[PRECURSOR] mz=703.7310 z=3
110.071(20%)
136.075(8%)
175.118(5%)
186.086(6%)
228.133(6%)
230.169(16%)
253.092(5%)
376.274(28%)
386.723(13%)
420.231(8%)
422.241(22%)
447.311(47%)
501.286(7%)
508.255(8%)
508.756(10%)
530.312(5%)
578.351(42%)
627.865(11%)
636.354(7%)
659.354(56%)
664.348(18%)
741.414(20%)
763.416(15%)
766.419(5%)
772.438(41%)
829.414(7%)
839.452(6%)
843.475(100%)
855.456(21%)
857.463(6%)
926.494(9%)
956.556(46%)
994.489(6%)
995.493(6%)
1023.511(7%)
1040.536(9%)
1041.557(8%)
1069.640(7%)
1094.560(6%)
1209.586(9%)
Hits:
1. (+229.16)-QATEIAILNANYMAK(+229.16), 99%
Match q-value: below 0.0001 | Source protein: Glycine cleavage system P protein (GLDC, A0ABI7X759) | Protein's organism: Felis catus | Observed mass: 2108.171 Da | Residues whose order the peaks leave open: Q1-T3
Assignments: Imm-Y 136.075 | internal-NA 186.086 | internal-LN 228.133 | whole tag 230.169 | y1 376.274 | y2 447.311 | b3 530.312 | y3 578.351 | b4 659.354 | y4 741.414 | b5 772.438 | b6 843.475 | y5 855.456 | y6 926.494 | b7 956.556 | y7-NH3 1023.511 | y7 1040.536 | b8 1069.640

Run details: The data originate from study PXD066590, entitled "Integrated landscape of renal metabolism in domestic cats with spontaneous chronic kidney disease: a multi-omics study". This sample is of Felis catus origin. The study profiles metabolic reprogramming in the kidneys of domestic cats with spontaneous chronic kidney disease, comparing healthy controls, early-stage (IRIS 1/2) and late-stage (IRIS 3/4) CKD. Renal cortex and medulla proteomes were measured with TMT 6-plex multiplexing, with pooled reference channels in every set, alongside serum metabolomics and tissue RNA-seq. Sample details: material: kidney cortex. Proteins were cut into peptides with trypsin. Run on Orbitrap Fusion Lumos.